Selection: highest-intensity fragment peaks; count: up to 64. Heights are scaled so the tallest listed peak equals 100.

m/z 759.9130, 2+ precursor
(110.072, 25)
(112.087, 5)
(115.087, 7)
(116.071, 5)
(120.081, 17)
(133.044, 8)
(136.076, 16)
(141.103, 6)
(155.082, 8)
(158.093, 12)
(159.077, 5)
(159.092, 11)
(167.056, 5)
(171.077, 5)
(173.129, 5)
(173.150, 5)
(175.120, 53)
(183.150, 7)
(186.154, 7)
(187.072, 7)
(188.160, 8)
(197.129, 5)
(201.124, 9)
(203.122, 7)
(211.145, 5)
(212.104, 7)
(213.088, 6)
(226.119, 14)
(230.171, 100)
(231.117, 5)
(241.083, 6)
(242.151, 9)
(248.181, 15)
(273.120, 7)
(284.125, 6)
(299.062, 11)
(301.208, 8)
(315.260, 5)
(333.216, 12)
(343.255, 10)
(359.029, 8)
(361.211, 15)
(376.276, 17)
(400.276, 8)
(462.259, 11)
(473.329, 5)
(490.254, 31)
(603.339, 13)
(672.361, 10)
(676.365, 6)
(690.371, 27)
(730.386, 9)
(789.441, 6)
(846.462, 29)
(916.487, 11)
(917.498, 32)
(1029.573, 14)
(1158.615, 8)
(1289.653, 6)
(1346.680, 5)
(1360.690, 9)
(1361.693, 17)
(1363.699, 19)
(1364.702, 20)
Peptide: [+229.1629]-MELSVGAIQAN[+0.9840]R, probability 98%
Modifications: a TMT 6/10/11-plex tag on the N-terminus and deamidation on N11; Elemental formula: C61[13C]4H112N17[15N]O21S; Monoisotopic mass: 1517.8075 Da; Share of listed intensity explained: 50%; Precursor neutral mass: 1517.811 Da
What each peak is:
  112.087 imm(R-NH3)
  158.093 y1-NH3
  175.120 y1
  230.171 cleaved tag
  242.151 internal-GAI
  273.120 y2-NH3
  333.216 a1
  361.211 b1
  462.259 a2
  490.254 b2
  603.339 b3
  672.361 b4-H2O
  690.371 b4
  730.386 y7
  789.441 b5
  846.462 b6
  916.487 y9
  917.498 b7
  1029.573 y10

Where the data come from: This sample is of Mus musculus origin. Sample conditions: strain: C57BL/6J; material: pancreatic islets.